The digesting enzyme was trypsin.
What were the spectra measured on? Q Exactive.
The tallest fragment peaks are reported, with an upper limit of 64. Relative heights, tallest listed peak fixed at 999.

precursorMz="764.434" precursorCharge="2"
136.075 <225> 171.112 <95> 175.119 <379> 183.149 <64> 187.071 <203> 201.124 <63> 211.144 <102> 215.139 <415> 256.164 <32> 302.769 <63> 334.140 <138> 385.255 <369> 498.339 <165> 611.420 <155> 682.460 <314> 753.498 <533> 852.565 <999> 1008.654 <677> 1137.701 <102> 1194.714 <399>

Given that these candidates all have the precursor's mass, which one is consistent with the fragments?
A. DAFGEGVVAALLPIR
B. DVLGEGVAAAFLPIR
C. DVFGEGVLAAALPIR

A - DAFGEGVVAALLPIR.

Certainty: secure
Fragment annotation: 175.119 (y1) | 385.255 (y3) | 498.339 (y4) | 611.420 (y5) | 682.460 (y6) | 753.498 (y7) | 852.565 (y8) | 1008.654 (y10) | 1137.701 (y11) | 1194.714 (y12) | 187.071 (b2) | 334.140 (b3) | 171.112 (internal VA) | 183.149 (internal LP-CO) | 211.144 (internal LP) | 256.164 (internal GVV)